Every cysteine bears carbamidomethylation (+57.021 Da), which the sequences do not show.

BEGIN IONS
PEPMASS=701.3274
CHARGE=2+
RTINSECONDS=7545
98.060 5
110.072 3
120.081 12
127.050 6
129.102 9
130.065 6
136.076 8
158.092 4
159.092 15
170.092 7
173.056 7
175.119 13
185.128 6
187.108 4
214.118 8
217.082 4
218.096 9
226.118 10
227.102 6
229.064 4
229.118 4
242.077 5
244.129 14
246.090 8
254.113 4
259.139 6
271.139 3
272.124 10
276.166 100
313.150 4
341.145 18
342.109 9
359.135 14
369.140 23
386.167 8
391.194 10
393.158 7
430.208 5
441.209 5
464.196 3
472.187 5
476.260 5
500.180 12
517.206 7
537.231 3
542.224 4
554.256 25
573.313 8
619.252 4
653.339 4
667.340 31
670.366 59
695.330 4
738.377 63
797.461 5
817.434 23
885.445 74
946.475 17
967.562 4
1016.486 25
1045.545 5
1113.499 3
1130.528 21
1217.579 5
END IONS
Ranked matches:
- N[+0.9840]GVNMFAIYDTR [95%]
Theoretical neutral mass: 1400.6395 Da; Precursor error: +0.6 ppm; Cleavages seen: 10 of 11; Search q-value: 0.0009; Source protein: C1q domain-containing protein (LOC127368400, A0A8P4KRU9); Taxon: Dicentrarchus labrax; Order taken from the database: N1-G2
Assignments: 120.08 -> F immonium, 136.08 -> Y immonium, 158.09 -> y1-NH3, 173.06 -> b2, 175.12 -> y1, 185.13 -> int AI, 214.12 -> int VN, 217.08 -> int DT, 218.10 -> int NM-CO, 244.13 -> a3, 246.09 -> int NM, 254.11 -> b3-H2O, 259.14 -> y2-NH3, 271.14 -> int GVN, 272.12 -> b3, 276.17 -> y2, 369.14 -> b4-NH3, 386.17 -> b4, 391.19 -> y3, 393.16 -> int NMF, 464.20 -> int NMFA, 500.18 -> b5-NH3, 517.21 -> b5, 537.23 -> y4-NH3, 554.26 -> y4, 667.34 -> y5, 738.38 -> y6, 885.45 -> y7, 1016.49 -> y8, 1113.50 -> y9-NH3, 1130.53 -> y9

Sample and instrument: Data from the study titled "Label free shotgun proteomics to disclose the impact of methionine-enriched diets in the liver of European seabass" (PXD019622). Source organism: Dicentrarchus labrax. Experimental condition: material: liver; time: 85 days of feeding. enzyme=trypsin. The spectra were recorded on Q Exactive.